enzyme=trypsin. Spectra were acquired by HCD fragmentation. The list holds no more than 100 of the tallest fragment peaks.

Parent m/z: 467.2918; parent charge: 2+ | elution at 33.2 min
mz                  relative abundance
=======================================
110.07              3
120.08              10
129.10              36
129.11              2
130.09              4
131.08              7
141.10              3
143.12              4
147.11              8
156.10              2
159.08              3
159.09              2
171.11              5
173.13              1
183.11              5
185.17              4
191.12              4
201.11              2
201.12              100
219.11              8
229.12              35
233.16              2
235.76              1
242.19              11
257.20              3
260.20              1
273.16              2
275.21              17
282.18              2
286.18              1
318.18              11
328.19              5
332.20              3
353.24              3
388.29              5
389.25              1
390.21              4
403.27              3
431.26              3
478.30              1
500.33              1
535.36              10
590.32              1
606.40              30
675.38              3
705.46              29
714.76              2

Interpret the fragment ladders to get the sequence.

The precursor m/z of 467.2918 at charge 2+ translates to a neutral mass of 932.569 Da.

The y series goes from the C-terminus, and its starting value is water plus a proton (19.018):
y1 147.11: +128.09 = K
y2 275.21: +128.10 = K
y3 388.29: +113.08 = L/I
y4 535.36: +147.07 = F
y5 606.40: +71.04 = A
y6 705.46: +99.06 = V
Taking the last y ion from MH+ leaves 228.12 = a mass that would fit D + L/I, or E + V

We read the b series from the N-terminus, starting from a proton (1.007):
b2 229.12: +228.11 = a mass that would fit D + L/I, or E + V, or M + P
b3 328.19: +99.07 = V

These singly charged ions give only part of the sequence: [gap 228.11]VAFLKK. Read L as L or I.

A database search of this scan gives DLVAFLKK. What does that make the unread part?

- DL: calculated 228.111, observed 228.11
The whole peptide comes to 932.570 Da, against 932.569 measured.

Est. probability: 99%
Interpreted peaks: 147.11 -> y1; 275.21 -> y2; 388.29 -> y3; 535.36 -> y4; 606.40 -> y5; 705.46 -> y6; 353.24 -> y6(2+); 229.12 -> b2; 328.19 -> b3; 129.10 -> y1-H2O; 130.09 -> y1-NH3; 257.20 -> y2-H2O; 201.12 -> a2; 143.12 -> internal VA-CO; 171.11 -> internal VA; 191.12 -> internal AF-CO; 219.11 -> internal AF; 242.19 -> internal LK; 318.18 -> internal VAF; 332.20 -> internal AFL; 431.26 -> internal LVAF; 120.08 -> Imm-F